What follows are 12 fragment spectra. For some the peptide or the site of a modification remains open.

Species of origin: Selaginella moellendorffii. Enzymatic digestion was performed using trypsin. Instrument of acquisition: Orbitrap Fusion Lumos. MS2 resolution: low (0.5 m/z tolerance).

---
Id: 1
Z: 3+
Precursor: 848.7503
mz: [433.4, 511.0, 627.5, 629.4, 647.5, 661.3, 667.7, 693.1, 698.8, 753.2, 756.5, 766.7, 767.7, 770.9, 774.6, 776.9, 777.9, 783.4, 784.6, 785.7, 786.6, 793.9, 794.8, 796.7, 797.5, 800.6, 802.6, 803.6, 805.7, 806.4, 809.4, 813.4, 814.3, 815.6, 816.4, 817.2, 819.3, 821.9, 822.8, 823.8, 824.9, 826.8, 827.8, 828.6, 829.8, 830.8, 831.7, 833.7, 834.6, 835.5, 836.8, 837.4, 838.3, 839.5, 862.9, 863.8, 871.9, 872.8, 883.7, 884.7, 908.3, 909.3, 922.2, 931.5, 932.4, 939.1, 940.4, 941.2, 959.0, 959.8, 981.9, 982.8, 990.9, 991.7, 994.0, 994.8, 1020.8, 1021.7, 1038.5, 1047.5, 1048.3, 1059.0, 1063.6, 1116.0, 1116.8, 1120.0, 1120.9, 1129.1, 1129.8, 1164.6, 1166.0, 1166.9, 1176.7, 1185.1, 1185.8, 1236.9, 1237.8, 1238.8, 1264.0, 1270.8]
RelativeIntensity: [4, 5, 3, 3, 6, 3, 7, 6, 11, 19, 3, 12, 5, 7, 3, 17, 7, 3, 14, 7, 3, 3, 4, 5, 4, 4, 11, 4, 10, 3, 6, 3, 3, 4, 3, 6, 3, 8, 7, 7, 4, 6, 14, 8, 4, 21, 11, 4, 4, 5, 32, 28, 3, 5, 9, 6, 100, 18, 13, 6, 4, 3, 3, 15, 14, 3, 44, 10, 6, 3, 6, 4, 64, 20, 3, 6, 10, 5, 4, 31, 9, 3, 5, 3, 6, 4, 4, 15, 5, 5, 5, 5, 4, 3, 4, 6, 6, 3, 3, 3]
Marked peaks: y6 = 796.7; y7 = 883.7; y8 = 1020.8; y10 = 1270.8; y14++ = 871.9; y16++ = 990.9; y17++ = 1047.5; y19+++ = 776.9; b7 = 802.6; b7-H2O = 784.6; b19+++ or y18+++ = 753.2; b19++ or y18++ = 1129.1; b7-H2O iso1 = 785.7; b7 iso1 = 803.6; y7 iso1 = 884.7; y8 iso1 = 1021.7
Likeliest peptide: ESAYLTHPIFN[+0.9840]SYHSEHELLR (confidence 85%) / ESAYLTHPIFNSYHSEHELLR picked at isotope +1 (confidence 5%)
A deamidated peptide is hard to tell from a heavier isotope of the unmodified one.
Explained intensity: 36%
Measured neutral mass: 2543.229 Da

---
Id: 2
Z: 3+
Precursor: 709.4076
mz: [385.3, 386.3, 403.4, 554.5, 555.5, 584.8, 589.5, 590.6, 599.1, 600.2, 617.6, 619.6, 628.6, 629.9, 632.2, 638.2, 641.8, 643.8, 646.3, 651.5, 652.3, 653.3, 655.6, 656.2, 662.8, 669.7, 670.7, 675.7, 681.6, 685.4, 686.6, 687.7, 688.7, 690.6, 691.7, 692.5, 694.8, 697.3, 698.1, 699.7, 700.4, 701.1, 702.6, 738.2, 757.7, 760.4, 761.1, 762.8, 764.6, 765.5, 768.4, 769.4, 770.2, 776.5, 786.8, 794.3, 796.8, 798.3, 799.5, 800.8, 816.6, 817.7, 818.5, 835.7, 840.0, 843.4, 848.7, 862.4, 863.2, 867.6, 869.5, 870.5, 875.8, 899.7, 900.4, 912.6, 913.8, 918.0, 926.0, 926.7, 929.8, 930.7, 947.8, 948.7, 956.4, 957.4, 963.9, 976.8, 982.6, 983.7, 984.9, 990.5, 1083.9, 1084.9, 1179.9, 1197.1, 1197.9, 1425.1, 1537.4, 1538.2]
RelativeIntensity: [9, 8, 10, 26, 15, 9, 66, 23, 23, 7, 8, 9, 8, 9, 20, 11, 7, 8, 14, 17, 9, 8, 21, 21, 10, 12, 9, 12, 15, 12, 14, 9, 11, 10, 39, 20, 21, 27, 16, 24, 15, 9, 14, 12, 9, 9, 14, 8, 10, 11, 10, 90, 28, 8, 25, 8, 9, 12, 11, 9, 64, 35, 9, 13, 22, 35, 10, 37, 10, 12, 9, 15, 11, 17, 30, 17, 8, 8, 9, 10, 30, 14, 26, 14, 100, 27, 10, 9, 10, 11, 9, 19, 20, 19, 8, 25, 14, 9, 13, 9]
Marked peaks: y3 = 403.4; y4 = 589.5; y5 = 702.6; y6 = 816.6; y7 = 929.8; y10++ = 629.9; y13++ = 786.8; y14++ = 843.4; y15++ = 899.7; y16++ = 956.4; b5 = 554.5; b7 = 796.8; b8 = 867.6; b10 = 1083.9; b11++ = 599.1; b12++ = 655.6; b14++ = 769.4; b15++ = 862.4; b17++ = 990.5; y7-NH3 = 912.6; y4 iso1 = 590.6; y6 iso1 = 817.7; y7-NH3 iso1 = 913.8; y7 iso1 = 930.7
Likeliest peptide: TIILLNQATDIINLWQQK picked at isotope +1 (confidence 60%) / TIILLN[+0.9840]QATDIINLWQQK (confidence 25%) / TIILLNQATDIIN[+0.9840]LWQQK (confidence 10%)
A deamidated peptide is hard to tell from a heavier isotope of the unmodified one.
Measured neutral mass: 2125.201 Da (M+1 peak)

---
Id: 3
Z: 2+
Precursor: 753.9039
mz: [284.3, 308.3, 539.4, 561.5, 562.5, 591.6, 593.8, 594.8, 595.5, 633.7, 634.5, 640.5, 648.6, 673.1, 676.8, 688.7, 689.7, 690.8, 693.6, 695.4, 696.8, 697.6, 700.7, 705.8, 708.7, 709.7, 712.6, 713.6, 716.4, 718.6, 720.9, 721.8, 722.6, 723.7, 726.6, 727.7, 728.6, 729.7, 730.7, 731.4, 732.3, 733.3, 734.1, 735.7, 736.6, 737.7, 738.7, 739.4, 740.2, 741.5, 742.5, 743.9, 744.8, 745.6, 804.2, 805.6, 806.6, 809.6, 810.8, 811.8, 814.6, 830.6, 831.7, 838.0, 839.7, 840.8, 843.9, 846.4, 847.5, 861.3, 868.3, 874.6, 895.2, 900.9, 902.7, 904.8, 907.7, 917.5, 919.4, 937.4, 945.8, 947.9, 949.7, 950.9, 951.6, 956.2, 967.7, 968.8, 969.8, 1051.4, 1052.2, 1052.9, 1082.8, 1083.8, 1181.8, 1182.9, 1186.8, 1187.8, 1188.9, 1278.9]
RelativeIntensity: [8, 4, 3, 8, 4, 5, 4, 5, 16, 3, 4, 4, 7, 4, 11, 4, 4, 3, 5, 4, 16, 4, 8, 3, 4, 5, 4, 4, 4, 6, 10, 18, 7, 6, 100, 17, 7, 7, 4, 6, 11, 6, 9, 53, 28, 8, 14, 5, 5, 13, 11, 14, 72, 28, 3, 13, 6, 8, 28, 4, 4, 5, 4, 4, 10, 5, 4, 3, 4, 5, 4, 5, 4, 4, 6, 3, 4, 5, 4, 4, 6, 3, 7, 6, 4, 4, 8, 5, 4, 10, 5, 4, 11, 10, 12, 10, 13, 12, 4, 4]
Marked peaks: y5 = 561.5; y6 = 676.8; y7 = 839.7; y8 = 967.7; y9 = 1082.8; y10 = 1181.8; y12++ = 696.8; b5 = 539.4; b7 = 830.6; b8 = 945.8; y8-H2O = 949.7; b3-NH3 = 308.3; precursor-H2O++ = 744.8; y7 iso1 = 840.8; y8 iso1 = 968.8; y10 iso1 = 1182.9
Likeliest peptide: NPIVDKYDLSSVR picked at isotope +1 (confidence 50%) / other (confidence 50%)
Measured neutral mass: 1505.793 Da (M+1 peak)

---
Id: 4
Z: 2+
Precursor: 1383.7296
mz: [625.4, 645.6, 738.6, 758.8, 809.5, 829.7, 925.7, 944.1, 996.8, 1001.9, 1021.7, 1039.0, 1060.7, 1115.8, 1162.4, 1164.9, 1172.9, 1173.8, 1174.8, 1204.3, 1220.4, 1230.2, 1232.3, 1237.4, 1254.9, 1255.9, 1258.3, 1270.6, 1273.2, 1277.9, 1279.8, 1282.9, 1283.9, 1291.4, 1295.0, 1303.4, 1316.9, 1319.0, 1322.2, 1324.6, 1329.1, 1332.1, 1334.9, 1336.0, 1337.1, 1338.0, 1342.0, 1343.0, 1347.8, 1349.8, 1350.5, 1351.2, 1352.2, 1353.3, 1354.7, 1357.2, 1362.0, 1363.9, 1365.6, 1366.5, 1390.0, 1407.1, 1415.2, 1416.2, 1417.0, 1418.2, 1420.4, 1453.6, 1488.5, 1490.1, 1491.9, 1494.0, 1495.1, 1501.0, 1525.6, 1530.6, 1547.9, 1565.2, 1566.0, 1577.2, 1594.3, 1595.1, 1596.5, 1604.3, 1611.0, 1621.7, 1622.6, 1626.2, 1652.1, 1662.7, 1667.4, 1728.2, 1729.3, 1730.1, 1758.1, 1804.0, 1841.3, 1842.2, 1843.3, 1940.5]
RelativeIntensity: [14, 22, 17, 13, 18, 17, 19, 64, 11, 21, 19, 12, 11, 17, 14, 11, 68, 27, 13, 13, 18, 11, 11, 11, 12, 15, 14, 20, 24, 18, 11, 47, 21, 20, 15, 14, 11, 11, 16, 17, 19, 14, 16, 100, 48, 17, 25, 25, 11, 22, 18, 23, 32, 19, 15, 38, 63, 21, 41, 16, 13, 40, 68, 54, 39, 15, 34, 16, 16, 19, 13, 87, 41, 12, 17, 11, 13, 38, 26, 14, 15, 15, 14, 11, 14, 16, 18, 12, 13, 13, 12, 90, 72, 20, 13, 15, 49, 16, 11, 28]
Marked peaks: y6 = 645.6; y7 = 758.8; y8 = 829.7; y10 = 1001.9; y11 = 1115.8; y12 = 1172.9; y13 = 1336.0; y14 = 1407.1; y15 = 1494.0; y16 = 1565.2; y17 = 1728.2; y18 = 1841.3; b9 = 925.7; y13-NH3 = 1319.0; y14-NH3 = 1390.0; b7-NH3 = 738.6; b12-H2O = 1254.9; b12-NH3 = 1255.9; b13-H2O = 1342.0; b13-NH3 = 1343.0; y12 iso1 = 1173.8; y13 iso1 = 1337.1; y15 iso1 = 1495.1; y16 iso1 = 1566.0; y17 iso1 = 1729.3; y18 iso1 = 1842.2
Likeliest peptide: QIDDGLIAVIYASAYGNTAALAQAISR picked at isotope +1 (confidence 99%)
Explained intensity: 39%
Measured neutral mass: 2765.445 Da (M+1 peak)

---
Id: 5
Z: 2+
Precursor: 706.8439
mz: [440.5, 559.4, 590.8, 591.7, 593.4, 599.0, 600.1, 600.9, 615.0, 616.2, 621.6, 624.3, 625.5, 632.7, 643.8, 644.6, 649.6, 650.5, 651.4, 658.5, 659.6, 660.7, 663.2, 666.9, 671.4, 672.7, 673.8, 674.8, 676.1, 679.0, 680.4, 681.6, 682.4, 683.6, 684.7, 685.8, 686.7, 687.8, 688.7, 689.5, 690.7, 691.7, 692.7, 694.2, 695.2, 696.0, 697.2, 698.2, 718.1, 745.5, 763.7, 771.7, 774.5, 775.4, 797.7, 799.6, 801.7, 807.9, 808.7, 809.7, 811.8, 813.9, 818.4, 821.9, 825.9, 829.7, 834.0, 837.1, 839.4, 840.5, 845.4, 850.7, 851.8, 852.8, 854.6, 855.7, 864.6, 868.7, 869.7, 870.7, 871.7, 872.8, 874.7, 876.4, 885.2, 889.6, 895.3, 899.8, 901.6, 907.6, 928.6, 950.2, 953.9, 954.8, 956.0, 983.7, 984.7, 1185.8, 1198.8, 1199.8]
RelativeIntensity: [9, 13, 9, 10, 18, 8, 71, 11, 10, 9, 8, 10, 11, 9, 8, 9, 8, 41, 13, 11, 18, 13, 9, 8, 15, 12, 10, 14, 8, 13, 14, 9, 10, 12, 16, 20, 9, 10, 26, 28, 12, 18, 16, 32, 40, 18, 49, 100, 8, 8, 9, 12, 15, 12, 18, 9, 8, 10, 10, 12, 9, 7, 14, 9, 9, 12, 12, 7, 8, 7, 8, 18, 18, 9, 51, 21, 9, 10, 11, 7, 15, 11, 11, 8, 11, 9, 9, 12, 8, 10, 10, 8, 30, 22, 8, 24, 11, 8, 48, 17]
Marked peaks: y4 = 593.4; y5 = 650.5; y6 = 797.7; y7 = 854.6; y8 = 983.7; y10 = 1198.8; y10++ = 600.1; b5 = 559.4; b9 = 907.6; b7-H2O = 745.5; b9-H2O = 889.6; precursor-H2O++ = 698.2; y5 iso1 = 651.4; y7 iso1 = 855.7; y8 iso1 = 984.7; y10 iso1 = 1199.8
Likeliest peptide: TISQEGFGSLW[+31.9898]R (confidence 85%) / other (confidence 15%)
Explained intensity: 31%
Measured neutral mass: 1411.673 Da

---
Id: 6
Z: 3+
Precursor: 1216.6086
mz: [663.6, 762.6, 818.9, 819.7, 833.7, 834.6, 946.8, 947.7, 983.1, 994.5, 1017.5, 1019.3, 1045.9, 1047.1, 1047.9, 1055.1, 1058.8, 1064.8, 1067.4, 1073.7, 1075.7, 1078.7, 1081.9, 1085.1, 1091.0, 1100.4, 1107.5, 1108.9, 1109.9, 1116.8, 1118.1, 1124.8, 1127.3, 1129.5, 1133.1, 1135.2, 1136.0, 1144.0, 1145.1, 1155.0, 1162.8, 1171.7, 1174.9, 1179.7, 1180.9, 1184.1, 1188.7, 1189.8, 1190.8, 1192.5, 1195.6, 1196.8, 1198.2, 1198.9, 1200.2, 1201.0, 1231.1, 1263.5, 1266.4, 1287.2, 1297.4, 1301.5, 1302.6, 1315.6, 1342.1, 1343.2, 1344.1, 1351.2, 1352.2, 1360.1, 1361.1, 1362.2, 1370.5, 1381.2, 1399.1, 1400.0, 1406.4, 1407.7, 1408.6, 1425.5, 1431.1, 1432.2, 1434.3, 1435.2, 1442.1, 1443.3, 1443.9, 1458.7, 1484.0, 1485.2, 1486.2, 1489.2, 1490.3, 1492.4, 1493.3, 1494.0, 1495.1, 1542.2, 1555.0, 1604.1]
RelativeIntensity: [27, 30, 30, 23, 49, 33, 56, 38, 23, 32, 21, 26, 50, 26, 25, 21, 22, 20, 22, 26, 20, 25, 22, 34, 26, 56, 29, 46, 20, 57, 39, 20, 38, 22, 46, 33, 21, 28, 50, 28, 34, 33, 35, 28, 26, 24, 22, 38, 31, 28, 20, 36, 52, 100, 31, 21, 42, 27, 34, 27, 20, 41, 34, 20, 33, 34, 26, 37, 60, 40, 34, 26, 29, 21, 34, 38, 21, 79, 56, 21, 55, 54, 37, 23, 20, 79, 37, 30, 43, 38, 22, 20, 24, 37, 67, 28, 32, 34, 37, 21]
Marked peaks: y5 = 663.6; y6 = 762.6; y7 = 833.7; y8 = 946.8; y9 = 1045.9; y10 = 1116.8; y11 = 1231.1; y12 = 1360.1; y13 = 1431.1; y19++ = 1047.1; b16 = 1555.0; b21++ = 1073.7; b25++ = 1266.4; b27++ = 1351.2; b28++ = 1407.7; b29++ = 1443.3; b21-H2O++ = 1064.8; y7 iso1 = 834.6; y8 iso1 = 947.7; y12 iso1 = 1361.1; y13 iso1 = 1432.2
Likeliest peptide: SISDLAGGSDHSNEAIQ[+0.9840]FSDLAAENAVIAVVEFIR picked at isotope +1 (confidence 30%) / SISDLAGGSDHSN[+0.9840]EAIQFSDLAAENAVIAVVEFIR picked at isotope +1 (confidence 30%) / SISDLAGGSDHSNEAIQFSDLAAEN[+0.9840]AVIAVVEFIR picked at isotope +1 (confidence 20%) / other (confidence 20%)
Measured neutral mass: 3646.804 Da (M+1 peak)

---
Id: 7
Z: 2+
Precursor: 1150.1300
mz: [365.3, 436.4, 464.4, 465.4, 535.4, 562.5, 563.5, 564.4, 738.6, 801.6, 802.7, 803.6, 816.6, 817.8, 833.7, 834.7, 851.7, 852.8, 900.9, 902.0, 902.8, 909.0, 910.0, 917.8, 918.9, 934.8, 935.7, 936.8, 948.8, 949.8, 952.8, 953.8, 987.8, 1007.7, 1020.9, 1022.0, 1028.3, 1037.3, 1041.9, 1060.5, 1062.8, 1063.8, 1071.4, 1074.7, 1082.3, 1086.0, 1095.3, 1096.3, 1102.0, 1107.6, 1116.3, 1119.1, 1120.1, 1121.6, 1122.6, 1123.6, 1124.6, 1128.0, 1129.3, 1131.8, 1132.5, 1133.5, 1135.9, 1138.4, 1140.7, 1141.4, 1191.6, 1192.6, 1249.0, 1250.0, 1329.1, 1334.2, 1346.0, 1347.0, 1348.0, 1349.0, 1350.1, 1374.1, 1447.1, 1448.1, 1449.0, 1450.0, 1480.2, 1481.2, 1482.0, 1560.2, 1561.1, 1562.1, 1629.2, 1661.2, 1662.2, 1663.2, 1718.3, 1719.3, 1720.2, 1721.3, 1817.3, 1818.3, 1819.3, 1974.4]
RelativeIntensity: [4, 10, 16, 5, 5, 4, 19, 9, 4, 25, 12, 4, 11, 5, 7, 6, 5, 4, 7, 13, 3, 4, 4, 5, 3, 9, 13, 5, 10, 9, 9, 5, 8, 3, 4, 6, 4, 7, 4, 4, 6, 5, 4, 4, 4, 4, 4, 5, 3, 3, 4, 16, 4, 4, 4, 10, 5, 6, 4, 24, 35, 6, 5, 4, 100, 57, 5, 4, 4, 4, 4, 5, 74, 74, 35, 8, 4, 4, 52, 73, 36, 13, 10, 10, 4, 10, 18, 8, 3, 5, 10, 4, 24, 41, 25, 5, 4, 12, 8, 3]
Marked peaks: y7 = 801.6; y8 = 948.8; y9 = 1062.8; y10 = 1249.0; y11 = 1346.0; y12 = 1447.1; y13 = 1560.2; y14 = 1661.2; y15 = 1718.3; y16 = 1817.3; b8 = 738.6; b9 = 851.7; b10 = 952.8; b4-NH3 = 365.3; b5-NH3 = 464.4; b6-NH3 = 563.5; b9-H2O = 833.7; b10-H2O = 934.8; b10-NH3 = 935.7; b14-NH3 = 1480.2; b5-NH3 iso1 = 465.4; b6-NH3 iso1 = 564.4; y7 iso1 = 802.7; b10-NH3 iso1 = 936.8; b10 iso1 = 953.8; y11 iso1 = 1347.0; b14-NH3 iso1 = 1481.2
Likeliest peptide: QPVGVVGTITPWNFPLAMITR picked at isotope +2 (confidence 55%) / QPVGVVGTITPWN[+0.9840]FPLAMITR picked at isotope +1 (confidence 40%)
A deamidated peptide is hard to tell from a heavier isotope of the unmodified one.
Measured neutral mass: 2298.245 Da (M+2 peak)

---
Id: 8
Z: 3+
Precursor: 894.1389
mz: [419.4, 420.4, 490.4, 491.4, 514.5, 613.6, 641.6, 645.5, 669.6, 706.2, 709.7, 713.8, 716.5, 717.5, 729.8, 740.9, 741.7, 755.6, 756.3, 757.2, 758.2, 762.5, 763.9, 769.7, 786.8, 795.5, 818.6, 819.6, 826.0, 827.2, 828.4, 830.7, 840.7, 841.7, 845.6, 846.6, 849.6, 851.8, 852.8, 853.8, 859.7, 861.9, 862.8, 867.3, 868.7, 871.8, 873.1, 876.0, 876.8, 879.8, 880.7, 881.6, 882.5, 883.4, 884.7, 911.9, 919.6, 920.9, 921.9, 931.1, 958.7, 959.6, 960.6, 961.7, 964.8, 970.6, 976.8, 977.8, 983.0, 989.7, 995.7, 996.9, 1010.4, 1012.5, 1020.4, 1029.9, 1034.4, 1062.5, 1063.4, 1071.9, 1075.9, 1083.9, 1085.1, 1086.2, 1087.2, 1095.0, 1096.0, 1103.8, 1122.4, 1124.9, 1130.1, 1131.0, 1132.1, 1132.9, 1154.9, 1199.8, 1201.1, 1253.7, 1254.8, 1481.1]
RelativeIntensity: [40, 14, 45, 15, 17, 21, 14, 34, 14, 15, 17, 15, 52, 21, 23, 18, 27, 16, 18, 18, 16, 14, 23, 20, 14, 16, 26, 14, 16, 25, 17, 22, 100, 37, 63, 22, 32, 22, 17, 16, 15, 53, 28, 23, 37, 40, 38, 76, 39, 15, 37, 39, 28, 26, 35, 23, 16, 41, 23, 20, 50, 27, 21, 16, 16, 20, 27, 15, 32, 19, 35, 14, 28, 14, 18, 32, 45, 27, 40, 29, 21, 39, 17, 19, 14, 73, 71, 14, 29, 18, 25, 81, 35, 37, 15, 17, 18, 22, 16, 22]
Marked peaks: y5 = 645.5; y6 = 716.5; y7 = 845.6; y8 = 958.7; y9 = 1071.9; y10 = 1199.8; y13++ = 763.9; y16++ = 920.9; y18++ = 1034.4; y19++ = 1083.9; b5 = 514.5; b6 = 613.6; b8 = 840.7; b11 = 1154.9; b14 = 1481.1; b16++ = 861.9; b18++ = 983.0; b20++ = 1075.9; y6 iso1 = 717.5; b8 iso1 = 841.7; y7 iso1 = 846.6; y8 iso1 = 959.6
Likeliest peptide: AVEDVVQVGQEVQVQILEADLQNR picked at isotope +1 (confidence 90%) / AVEDVVQVGQEVQVQ[+0.9840]ILEADLQNR (confidence 5%)
A deamidated peptide is hard to tell from a heavier isotope of the unmodified one.
Explained intensity: 28%
Measured neutral mass: 2679.395 Da (M+1 peak)

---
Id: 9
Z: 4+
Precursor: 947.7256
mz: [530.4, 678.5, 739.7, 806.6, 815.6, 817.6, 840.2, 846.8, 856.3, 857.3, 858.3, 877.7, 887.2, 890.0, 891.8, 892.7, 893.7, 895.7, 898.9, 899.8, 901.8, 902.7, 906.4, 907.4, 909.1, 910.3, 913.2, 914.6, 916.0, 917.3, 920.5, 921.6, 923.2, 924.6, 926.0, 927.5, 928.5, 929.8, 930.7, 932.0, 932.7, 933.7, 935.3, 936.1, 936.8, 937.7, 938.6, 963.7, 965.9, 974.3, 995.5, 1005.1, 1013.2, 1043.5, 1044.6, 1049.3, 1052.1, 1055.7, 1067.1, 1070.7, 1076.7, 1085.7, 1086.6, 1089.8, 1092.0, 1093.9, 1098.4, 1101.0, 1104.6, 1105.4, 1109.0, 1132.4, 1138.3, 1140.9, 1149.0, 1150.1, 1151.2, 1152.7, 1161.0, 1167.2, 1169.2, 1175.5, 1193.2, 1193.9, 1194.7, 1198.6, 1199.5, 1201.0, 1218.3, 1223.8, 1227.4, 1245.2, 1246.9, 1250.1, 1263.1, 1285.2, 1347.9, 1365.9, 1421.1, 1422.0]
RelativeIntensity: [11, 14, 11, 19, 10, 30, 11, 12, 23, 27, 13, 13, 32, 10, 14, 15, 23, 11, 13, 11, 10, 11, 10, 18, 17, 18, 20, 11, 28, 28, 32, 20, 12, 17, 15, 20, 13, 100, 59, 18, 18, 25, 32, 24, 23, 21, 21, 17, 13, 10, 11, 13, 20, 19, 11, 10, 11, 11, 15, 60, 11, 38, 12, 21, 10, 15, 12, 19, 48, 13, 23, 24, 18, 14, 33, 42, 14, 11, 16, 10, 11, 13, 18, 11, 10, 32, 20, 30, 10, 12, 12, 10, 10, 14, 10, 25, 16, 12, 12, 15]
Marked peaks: y7 = 806.6; y21++ = 1101.0; y23++ = 1193.2; y25++ = 1285.2; b21++ = 1149.0; b22++ = 1198.6; b26++ = 1347.9
Likeliest peptide: TYSTERPVNAVAISPLM[+15.9949]NHVVVGGGQEASQVTTSDR picked at isotope +1 (confidence 40%) / TYSTERPVN[+0.9840]AVAISPLM[+15.9949]NHVVVGGGQEASQVTTSDR (confidence 10%) / other (confidence 50%)
A deamidated peptide is hard to tell from a heavier isotope of the unmodified one.
Measured neutral mass: 3786.873 Da (M+1 peak)

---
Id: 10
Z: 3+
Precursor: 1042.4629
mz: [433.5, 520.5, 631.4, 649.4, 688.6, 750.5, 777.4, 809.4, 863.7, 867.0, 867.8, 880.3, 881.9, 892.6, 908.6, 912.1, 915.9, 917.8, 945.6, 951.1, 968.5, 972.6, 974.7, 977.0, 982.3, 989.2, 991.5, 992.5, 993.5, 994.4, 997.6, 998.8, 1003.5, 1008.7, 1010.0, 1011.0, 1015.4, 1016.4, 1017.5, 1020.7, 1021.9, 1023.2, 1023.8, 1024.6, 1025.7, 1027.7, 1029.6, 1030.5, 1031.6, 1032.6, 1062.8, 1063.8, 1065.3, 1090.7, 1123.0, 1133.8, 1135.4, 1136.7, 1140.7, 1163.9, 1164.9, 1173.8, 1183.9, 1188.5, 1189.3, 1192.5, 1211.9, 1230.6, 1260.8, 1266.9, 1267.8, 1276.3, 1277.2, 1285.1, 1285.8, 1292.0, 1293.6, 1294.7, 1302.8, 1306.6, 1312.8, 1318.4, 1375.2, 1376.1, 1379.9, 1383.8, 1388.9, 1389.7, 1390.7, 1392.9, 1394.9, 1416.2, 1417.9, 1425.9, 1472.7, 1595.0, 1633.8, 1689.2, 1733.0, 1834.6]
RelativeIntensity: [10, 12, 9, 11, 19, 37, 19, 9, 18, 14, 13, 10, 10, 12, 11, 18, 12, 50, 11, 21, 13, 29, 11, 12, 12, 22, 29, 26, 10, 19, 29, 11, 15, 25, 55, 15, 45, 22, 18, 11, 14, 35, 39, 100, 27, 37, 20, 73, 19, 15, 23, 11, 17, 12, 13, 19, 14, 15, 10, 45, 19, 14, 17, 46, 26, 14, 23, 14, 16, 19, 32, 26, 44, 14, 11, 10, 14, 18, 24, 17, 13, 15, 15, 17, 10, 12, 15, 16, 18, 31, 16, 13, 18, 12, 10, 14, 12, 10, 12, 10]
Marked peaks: y4 = 520.5; y5 = 649.4; y6 = 750.5; y7 = 863.7; y8 = 991.5; y9 = 1062.8; y10 = 1163.9; y12 = 1392.9; y17++ = 977.0; y20++ = 1135.4; b12 = 1173.8; b13 = 1302.8; b14 = 1389.7; b18++ = 917.8; b19++ = 982.3; b23++ = 1188.5; y8-NH3 = 974.7; y23-H2O++ = 1267.8; b20-H2O++ = 1023.8; b27++ or y26-H2O++ = 1425.9; y9 iso1 = 1063.8; y10 iso1 = 1164.9
Likeliest peptide: TGVTNTPADSNDESTN[+0.9840]QTQTAQLTEDEEK (confidence 45%) / TGVTNTPADSNDESTNQTQTAQLTEDEEK picked at isotope +1 (confidence 30%) / TGVTNTPADSNDESTNQ[+0.9840]TQTAQLTEDEEK (confidence 15%) / other (confidence 10%)
A deamidated peptide is hard to tell from a heavier isotope of the unmodified one.
Measured neutral mass: 3124.367 Da

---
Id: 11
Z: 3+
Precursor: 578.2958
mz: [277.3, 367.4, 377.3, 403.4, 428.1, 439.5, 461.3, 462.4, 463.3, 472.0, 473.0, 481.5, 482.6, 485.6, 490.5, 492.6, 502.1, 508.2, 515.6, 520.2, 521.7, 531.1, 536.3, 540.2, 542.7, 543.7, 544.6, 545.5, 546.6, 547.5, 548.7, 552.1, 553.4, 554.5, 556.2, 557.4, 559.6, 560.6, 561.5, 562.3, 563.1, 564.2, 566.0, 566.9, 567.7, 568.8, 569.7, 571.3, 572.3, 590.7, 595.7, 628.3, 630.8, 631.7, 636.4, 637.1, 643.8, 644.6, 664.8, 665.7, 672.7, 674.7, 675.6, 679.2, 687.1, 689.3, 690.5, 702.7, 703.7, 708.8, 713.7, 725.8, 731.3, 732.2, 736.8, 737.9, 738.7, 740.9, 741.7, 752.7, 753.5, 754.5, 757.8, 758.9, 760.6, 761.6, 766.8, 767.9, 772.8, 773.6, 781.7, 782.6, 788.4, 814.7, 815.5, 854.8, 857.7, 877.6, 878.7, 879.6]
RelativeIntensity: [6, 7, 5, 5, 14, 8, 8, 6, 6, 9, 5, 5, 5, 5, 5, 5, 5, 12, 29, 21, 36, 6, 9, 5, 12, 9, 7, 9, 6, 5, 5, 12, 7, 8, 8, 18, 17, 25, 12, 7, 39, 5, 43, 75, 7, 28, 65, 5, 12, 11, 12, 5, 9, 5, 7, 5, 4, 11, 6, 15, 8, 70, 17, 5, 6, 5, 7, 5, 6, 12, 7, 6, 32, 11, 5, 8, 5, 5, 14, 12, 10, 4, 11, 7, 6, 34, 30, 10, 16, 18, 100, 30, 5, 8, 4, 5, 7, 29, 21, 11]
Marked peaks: y4 = 461.3; y10++ = 595.7; y11++ = 630.8; y12++ = 674.7; y13++ = 731.3; y14++ = 781.7; y14+++ = 521.7
Likeliest peptide: GITISAAHVEYETANR picked at isotope +1 (confidence 98%)
Explained intensity: 19%
Measured neutral mass: 1731.866 Da (M+1 peak)

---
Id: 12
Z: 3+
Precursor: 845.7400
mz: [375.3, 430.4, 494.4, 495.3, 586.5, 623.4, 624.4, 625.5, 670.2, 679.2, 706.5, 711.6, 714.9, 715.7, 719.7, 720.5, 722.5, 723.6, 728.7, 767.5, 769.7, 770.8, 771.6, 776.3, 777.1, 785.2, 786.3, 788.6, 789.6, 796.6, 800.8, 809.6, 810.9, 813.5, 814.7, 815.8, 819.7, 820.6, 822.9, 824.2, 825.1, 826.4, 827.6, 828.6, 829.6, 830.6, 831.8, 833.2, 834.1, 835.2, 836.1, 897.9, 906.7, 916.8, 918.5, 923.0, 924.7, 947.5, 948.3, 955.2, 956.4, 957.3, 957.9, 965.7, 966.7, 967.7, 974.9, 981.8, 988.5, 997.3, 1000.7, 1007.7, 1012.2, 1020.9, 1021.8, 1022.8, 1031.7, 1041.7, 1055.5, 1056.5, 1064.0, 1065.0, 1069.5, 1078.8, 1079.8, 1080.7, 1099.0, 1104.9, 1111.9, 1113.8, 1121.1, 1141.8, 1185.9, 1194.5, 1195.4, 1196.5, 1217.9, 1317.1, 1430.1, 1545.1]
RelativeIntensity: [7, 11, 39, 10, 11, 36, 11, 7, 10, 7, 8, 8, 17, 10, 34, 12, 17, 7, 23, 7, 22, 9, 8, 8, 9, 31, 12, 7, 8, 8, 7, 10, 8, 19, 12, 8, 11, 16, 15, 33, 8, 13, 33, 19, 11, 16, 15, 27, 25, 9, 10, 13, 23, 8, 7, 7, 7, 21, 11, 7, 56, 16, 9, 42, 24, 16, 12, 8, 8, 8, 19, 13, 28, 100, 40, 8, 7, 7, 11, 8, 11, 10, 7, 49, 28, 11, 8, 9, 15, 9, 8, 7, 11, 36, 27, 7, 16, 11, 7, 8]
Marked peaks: y4 = 494.4; y5 = 623.4; y6 = 722.5; y8 = 965.7; y9 = 1078.8; y18++ = 974.9; b11 = 1141.8; b15++ = 785.2; b18++ = 956.4; b19++ = 1020.9; b21++ = 1121.1; b22++ = 1194.5; b22-H2O++ = 1185.9; y4 iso1 = 495.3; y5 iso1 = 624.4; y6 iso1 = 723.6; y8 iso1 = 966.7; y9 iso1 = 1079.8
Likeliest peptide: VKEDN[+0.9840]PDDGGIESVLDQVESLM[+15.9949]K picked at isotope +1 (confidence 60%) / VKEDNPDDGGIESVLDQVESLM[+15.9949]K picked at isotope +2 (confidence 30%)
A deamidated peptide is hard to tell from a heavier isotope of the unmodified one.
Measured neutral mass: 2534.198 Da (M+1 peak)